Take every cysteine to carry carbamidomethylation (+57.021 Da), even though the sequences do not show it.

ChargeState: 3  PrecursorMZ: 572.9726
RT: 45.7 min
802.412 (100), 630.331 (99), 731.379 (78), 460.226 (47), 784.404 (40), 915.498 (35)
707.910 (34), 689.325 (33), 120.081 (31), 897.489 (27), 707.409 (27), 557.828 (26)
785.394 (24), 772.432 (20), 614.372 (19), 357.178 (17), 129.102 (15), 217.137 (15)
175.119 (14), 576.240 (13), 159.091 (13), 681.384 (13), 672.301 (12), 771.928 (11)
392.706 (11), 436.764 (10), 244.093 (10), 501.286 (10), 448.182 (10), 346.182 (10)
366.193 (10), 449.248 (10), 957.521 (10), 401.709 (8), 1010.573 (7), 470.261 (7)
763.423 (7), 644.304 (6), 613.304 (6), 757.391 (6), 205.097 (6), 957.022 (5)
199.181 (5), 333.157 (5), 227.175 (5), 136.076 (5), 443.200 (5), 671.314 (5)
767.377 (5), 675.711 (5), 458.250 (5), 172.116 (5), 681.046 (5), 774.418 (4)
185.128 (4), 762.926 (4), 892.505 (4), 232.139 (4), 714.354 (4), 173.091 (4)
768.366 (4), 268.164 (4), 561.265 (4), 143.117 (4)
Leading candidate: FGQDQLLLATGLNNGR (prob. 0.99)
Elemental formula: C74H121N23O24 | Bonds covered: 13 of 15 | Precursor neutral mass: 1715.896 Da | Order not shown by the fragments: F1-G2, G11-L12
Ion assignments: b7 (802.412), y6 (630.331), y7 (731.379), y4 (460.226), b7-H2O (784.404), b8 (915.498), b6 (689.325), F immonium (120.081), b8-H2O (897.489), internal DQL (357.178), y1 (175.119), b5 (576.240), b6-NH3 (672.301), y8-H2O²⁺ (392.706), internal QD (244.093), b4 (448.182), y3 (346.182), y7²⁺ (366.193), y9-H2O²⁺ (449.248), y8²⁺ (401.709), y10-H2O (1010.573), internal DQLL (470.261), y6-NH3 (613.304), b2 (205.097), internal LL-CO (199.181), b3 (333.157), internal LL (227.175), y4-NH3 (443.200), b6-H2O (671.314), y9²⁺ (458.250), a7 (774.418), internal LA (185.128), y2 (232.139), y7-NH3 (714.354), internal AT (173.091)

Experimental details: Taxon: Homo sapiens. Protein cleavage by trypsin. Fragmented using HCD.